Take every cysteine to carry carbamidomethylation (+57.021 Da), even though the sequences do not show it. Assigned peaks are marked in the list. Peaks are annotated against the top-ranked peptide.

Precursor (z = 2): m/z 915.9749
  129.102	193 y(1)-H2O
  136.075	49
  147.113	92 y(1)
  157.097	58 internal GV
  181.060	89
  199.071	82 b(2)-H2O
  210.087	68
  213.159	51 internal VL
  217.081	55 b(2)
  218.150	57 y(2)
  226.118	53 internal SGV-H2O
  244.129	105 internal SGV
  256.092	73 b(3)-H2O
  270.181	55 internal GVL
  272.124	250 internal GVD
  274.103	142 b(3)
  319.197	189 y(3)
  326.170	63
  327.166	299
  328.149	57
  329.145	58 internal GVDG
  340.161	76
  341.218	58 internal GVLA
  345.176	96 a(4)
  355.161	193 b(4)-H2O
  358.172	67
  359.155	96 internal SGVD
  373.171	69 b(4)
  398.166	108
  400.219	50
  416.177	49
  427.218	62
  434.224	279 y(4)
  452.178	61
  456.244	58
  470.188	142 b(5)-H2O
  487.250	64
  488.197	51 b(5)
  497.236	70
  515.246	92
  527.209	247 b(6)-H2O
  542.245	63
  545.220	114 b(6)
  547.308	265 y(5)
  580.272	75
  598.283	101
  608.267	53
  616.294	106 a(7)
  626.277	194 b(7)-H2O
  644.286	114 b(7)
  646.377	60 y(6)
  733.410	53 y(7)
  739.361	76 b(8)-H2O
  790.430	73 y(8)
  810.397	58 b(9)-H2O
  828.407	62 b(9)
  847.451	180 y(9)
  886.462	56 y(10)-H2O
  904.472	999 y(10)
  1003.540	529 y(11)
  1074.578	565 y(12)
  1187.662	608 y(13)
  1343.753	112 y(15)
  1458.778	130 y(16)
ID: ESGVDGVLAVGGGSVIDTAK (high)
Formula: C77H131N21O30
Calculated mass: 1829.9371 Da
Mass error: -1.0 ppm
Bond coverage: 18 of 19
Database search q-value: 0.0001
Protein's organism: Coprothermobacter proteolyticus
Precursor neutral mass: 1829.935 Da

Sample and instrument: Sample details: organism: SEM1b microbial consortium (Ruminiclostridium thermocellum, Coprothermobacter proteolyticus, Methanothermobacter thermautotrophicus and others); material: cells from culture; medium: spruce cellulose medium; time: 13 h. enzyme=trypsin. The peptide ions were fragmented by HCD; the mass spectrometer was Q Exactive.